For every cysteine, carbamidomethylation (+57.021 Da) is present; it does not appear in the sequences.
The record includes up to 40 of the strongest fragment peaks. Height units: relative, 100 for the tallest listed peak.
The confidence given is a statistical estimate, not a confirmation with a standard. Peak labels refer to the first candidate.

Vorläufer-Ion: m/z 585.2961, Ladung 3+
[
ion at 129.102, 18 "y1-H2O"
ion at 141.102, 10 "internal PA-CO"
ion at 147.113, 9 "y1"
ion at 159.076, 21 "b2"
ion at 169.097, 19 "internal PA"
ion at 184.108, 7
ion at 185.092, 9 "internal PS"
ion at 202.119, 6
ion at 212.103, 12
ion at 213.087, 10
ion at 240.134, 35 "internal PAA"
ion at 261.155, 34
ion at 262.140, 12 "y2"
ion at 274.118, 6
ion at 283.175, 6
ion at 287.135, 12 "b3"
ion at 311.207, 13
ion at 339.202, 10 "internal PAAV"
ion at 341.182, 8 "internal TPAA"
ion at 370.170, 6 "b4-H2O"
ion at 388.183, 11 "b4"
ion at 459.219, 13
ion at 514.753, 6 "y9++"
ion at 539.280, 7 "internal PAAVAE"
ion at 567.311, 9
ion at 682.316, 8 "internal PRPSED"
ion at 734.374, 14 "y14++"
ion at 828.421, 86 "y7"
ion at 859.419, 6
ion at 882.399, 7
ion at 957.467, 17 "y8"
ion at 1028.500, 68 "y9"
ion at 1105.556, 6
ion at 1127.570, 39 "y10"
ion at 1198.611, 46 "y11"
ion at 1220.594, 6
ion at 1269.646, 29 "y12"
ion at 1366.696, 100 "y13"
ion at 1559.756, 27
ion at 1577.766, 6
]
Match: SAQTPAAVAEPRPSEDK, 99%
Mods: none; Precursor mass error: +1.3 ppm; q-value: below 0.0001; From protein: Uncharacterized protein (SMACR_02324, A0A8S8ZXC0); Protein's organism: Sordaria macrospora; Measured neutral mass: 1752.866 Da

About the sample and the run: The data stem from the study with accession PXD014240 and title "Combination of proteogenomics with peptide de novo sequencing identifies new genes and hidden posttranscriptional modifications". The sample was obtained from Sordaria macrospora. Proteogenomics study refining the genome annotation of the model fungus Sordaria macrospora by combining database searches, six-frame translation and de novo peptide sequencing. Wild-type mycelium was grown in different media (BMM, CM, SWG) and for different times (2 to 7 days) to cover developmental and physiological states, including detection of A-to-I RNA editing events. The protease used was trypsin.